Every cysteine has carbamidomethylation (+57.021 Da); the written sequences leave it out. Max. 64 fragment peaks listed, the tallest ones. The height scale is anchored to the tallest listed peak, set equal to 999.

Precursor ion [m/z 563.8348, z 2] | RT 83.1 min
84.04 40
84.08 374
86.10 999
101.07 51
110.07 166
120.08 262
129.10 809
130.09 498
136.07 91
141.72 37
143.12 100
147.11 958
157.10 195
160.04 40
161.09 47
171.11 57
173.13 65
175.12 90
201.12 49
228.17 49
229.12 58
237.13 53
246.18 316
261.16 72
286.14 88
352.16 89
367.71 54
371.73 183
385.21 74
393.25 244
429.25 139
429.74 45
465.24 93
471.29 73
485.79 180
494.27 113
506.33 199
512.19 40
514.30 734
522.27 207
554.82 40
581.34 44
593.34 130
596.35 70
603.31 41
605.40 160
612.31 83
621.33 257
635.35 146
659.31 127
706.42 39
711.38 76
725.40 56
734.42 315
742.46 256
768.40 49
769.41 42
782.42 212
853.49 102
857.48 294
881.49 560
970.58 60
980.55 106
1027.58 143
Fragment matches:
147.11 y1
246.18 y2
393.25 y3
506.33 y4
605.40 y5
742.46 y6
371.73 y6++
857.48 y7
429.25 y7++
970.58 y8
485.79 y8++
1027.58 y9
514.30 y9++
157.10 b2
385.21 b4
522.27 b5
621.33 b6
734.42 b7
367.71 b7++
881.49 b8
980.55 b9
130.09 y1-NH3
228.17 y2-H2O
129.10 a2
593.34 a6
706.42 a7
853.49 a8
554.82 prec-H2O++
143.12 int(GL-CO)
171.11 int(GL)
201.12 int(LD-CO)
229.12 int(LD)
237.13 int(HV)
352.16 int(DHV)
465.24 int(LDHV)
84.08 K-NH3 immonium
86.10 L/I immonium
110.07 H immonium
120.08 F immonium
Proposed peptide: VGLDHVLFVK
P(correct): 99%
Not ruled out: none
Formula: C54H87N13O13 | Monoisotopic mass: 1125.6546 Da | Mass error: +0.4 ppm | Bond coverage: 9 of 9 | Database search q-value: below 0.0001 | Protein: 2-methylcitrate dehydratase (prpD, A0ABM5LYS3) | Location: 165-174 | Precursor neutral mass: 1125.655 Da | Order not fixed by the main ion series: none

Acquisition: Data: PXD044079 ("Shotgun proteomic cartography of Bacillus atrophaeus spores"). Sample from Bacillus atrophaeus ATCC 9372. The protease here was trypsin. Instrument: Q Exactive HF.